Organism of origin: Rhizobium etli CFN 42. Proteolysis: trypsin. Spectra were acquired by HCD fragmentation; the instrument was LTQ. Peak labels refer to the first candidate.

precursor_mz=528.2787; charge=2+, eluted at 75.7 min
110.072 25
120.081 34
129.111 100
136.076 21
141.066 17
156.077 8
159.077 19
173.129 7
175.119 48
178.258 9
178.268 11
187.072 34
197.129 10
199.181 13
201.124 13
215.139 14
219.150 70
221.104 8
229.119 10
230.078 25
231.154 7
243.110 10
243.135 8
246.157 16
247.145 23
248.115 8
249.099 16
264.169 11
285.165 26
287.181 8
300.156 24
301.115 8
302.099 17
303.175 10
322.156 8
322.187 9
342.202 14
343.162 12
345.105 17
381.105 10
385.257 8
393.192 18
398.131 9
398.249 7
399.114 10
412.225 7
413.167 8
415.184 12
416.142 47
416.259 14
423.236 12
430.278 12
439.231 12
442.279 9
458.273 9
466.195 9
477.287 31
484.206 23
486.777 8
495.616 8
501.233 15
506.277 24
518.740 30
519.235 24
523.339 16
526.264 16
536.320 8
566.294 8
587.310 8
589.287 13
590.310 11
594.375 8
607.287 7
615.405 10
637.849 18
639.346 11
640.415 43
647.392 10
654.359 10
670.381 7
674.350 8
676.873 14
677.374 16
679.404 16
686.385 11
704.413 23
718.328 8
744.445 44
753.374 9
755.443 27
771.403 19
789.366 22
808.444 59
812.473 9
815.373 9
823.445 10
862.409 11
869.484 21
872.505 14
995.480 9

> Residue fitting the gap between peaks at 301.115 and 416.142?
A gap of 115.027 fits aspartate (D), residue mass 115.027.

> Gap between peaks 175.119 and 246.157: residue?
The difference is 71.038, which corresponds to alanine (A), residue mass 71.037.

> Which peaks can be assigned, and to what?
y_1 at 175.119 | y_2 at 246.157 | y_4 at 430.278 | y_5++ at 264.169 | y_6 at 640.415 | y_7 at 755.443 | y_8 at 869.484 | b_2 at 187.072 | b_3 at 301.115 | b_4 at 416.142 | b_4-H2O at 398.131 | b_4-NH3 at 399.114 | a_2 at 159.077

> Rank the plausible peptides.
1. ADNDLPAIAR (99%)

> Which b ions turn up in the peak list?
b2, b3 and b4.

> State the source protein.
Mannonate dehydratase (uxuAb, Q2K1T3), residues 285 to 294.